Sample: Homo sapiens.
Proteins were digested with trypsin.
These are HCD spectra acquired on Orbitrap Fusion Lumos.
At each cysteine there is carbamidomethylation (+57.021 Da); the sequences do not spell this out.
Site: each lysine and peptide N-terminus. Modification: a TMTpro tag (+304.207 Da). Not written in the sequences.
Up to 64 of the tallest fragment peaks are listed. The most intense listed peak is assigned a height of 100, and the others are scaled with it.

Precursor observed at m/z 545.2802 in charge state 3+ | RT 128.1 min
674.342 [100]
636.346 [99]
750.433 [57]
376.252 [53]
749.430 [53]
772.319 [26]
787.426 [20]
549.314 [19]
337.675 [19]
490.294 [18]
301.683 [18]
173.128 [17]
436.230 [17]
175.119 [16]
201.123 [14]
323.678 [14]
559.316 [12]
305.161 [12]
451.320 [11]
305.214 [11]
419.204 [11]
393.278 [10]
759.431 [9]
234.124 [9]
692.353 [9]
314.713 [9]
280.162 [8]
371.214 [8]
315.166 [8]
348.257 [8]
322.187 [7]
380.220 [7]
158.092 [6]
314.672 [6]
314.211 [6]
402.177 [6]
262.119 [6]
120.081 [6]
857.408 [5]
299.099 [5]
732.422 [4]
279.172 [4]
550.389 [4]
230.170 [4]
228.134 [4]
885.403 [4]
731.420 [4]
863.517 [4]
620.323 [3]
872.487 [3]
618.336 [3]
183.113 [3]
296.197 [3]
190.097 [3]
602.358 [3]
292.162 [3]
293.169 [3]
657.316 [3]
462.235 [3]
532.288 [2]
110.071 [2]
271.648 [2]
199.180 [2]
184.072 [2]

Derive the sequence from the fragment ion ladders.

Since the precursor at m/z 545.2802 has charge 3+, its neutral mass is 1632.819 Da.

y ions in order from the C-terminus, measured from water plus a proton (19.018):
y1 175.119: +156.101 = R
y2 322.187: +147.068 = F
y3 436.230: +114.043 = N
y4 549.314: +113.084 = L/I
y5 636.346: +87.032 = S
y6 749.430: +113.084 = L/I
The gap from the last y ion to the whole peptide (MH+) is 884.40, which corresponds to unidentified residues

b fragments, read from the N-terminus, starting with one proton (1.007):
b1 376.252: +375.245 = A with the terminal +304.21
b2 490.294: +114.042 = N
b ion 772.319: +282.025 = unidentified residues
b ion 885.403: +113.084 = L/I

Reading, N- to C-terminus: AN[gap 282.025]LLSLNFR (unresolved stretches are given as masses). Read L as L or I.

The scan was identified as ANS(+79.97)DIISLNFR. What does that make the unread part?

- S(+79.97)D: calculated 282.025, observed 282.025
The whole peptide comes to 1632.820 Da, against 1632.819 measured.

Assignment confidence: high, 99%
Ion assignments: 120.081 = imm F, 158.092 = y_1-NH3, 173.128 = int(IS-CO), 175.119 = y_1, 183.113 = int(IS-H2O), 201.123 = int(IS), 228.134 = int(LN), 234.124 = int(NF-CO), 262.119 = int(NF), 305.161 = y_2-NH3, 305.214 = cleaved tag, 315.166 = int(SLN), 322.187 = y_2, 348.257 = a_1, 376.252 = b_1, 419.204 = y_3-NH3, 436.230 = y_3, 462.235 = int(SLNF), 490.294 = b_2, 532.288 = y_4-NH3, 549.314 = y_4, 559.316 = b_3-H3PO4, 618.336 = y_5-H2O, 636.346 = y_5, 674.342 = b_4-H3PO4, 731.420 = y_6-H2O, 749.430 = y_6, 772.319 = b_4, 787.426 = b_5-H3PO4, 857.408 = a_5, 885.403 = b_5